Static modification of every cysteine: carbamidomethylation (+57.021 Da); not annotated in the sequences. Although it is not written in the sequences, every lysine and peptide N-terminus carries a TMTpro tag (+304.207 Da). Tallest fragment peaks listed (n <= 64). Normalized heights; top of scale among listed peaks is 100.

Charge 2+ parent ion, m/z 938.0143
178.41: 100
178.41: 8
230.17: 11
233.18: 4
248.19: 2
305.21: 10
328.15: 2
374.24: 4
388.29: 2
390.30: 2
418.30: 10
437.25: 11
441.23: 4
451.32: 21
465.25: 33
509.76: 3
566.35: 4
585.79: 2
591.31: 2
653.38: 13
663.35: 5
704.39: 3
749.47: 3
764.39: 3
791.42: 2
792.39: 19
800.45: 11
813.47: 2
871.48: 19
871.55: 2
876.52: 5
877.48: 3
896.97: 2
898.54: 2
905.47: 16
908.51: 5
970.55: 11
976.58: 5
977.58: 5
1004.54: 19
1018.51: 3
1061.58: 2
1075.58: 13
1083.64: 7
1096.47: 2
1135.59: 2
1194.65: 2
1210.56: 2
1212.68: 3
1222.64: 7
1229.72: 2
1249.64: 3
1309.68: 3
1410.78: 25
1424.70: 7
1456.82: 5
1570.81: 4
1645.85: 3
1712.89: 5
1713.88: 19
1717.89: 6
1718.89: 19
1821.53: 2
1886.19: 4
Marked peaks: 451.32 [y1] | 566.35 [y2] | 653.38 [y3] | 800.45 [y4] | 871.48 [y5] | 970.55 [y6] | 1083.64 [y7] | 1212.68 [y8] | 1410.78 [y10] | 465.25 [b1] | 663.35 [b3] | 792.39 [b4] | 905.47 [b5] | 1004.54 [b6] | 1075.58 [b7] | 1222.64 [b8] | 1309.68 [b9] | 1424.70 [b10] | 437.25 [a1] | 764.39 [a4] | 877.48 [a5] | 1194.65 [a8] | 328.15 [internal PTE] | 441.23 [internal PTEI] | 305.21 [whole tag]
Sequence: CPTEIVAFSDK
Reliability: 99%
Mass error: +1.9 ppm
Share of listed intensity explained: 50%
Species: Homo sapiens
Termini: one end was not made by the enzyme

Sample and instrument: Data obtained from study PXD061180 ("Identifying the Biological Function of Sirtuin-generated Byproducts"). Species of origin: Homo sapiens. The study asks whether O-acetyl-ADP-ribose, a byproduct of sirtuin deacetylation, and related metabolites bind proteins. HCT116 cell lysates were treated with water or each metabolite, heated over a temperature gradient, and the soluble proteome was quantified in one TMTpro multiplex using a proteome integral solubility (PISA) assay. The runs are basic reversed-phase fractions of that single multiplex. Sample conditions: strain: HCT116; material: cell lysate; extract: soluble fraction after 48-58 °C heat gradient; multiplexed treatments: water control, O-acetyl-ADP-ribose, ADP-ribose, nicotinamide, NAD, AMP (1 mM each). Digested with trypsin. Fragmentation by HCD; spectra measured on Orbitrap Fusion Lumos.